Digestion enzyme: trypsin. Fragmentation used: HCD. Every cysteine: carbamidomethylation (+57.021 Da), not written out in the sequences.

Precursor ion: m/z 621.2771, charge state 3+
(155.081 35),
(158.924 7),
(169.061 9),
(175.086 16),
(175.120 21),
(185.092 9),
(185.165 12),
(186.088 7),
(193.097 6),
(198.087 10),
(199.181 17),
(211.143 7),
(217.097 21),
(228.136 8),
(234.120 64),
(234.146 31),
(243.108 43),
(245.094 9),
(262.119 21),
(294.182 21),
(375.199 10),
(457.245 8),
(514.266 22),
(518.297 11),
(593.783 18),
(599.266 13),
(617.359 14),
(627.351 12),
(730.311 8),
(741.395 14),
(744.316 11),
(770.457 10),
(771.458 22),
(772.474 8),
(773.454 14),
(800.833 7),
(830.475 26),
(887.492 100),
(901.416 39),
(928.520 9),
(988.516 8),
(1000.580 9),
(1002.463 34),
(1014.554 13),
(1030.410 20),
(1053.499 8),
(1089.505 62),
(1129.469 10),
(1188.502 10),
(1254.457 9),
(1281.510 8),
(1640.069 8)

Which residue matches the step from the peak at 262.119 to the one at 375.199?
Spacing 113.080 -> leucine or isoleucine (L/I), residue mass 113.084.

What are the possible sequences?
NFLGQNGTYHMSYDSK
Reliability: 99%
Runners-up: nothing close

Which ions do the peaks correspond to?
y3++ = 175.086 | a2+ = 234.120 | y2+ = 234.146 | b2-NH3+ = 245.094 | b2+ = 262.119 | b3+ = 375.199 | y5+ = 599.266 | y6+ = 730.311 | y13++ = 744.316 | y8+ = 1030.410 | y10+ = 1188.502

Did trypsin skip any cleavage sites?
None were missed.

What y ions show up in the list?
y2, y3, y5, y6, y8, y10 and y13.

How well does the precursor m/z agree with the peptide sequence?
-0.3 ppm, based on a calculated m/z of 621.2773.

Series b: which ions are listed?
b2 and b3.